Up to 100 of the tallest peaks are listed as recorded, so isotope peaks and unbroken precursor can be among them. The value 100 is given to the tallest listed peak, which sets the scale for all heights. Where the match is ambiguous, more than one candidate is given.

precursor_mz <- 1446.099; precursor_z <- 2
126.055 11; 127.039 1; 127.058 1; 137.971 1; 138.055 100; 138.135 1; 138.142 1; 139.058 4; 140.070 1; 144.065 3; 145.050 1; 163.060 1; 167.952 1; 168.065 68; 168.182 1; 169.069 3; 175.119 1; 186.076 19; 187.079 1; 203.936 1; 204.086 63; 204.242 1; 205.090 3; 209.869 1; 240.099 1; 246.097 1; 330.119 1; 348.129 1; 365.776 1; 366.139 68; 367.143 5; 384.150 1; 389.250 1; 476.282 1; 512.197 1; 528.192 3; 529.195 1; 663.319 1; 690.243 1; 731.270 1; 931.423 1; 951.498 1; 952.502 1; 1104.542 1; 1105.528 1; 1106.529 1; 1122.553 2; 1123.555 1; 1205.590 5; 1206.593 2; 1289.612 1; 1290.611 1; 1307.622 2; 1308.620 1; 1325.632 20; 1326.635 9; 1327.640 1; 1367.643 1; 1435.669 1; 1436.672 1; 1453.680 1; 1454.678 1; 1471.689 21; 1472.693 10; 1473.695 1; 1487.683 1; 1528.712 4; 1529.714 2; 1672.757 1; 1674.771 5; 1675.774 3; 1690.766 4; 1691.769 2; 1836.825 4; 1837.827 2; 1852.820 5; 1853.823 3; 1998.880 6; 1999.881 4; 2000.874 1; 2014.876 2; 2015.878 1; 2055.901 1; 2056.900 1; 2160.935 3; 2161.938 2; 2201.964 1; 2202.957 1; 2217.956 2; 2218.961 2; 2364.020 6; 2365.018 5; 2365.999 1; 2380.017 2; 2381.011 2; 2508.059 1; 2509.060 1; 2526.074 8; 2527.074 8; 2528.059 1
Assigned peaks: nothing assigned
Proposed peptide: no peptide assigned
Observed mass: 2890.183 Da

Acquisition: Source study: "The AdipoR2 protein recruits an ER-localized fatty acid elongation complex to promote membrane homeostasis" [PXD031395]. Species in the dataset: Caenorhabditis elegans and Homo sapiens. Anti-HA immunoprecipitation, glycine elution; FASP (worms) or S-Trap (HEK293) trypsin digestion, C18 desalting; nanoLC C18 reversed-phase, data-dependent acquisition on Q Exactive HF (HCD) or Orbitrap Fusion (CID, ion trap); Proteome Discoverer/Mascot search. The sample: strain: HEK293; material: cells; extract: anti-HA immunoprecipitate; method: Q Exactive HF, HCD. Digestion of the proteins employed trypsin. These are HCD spectra.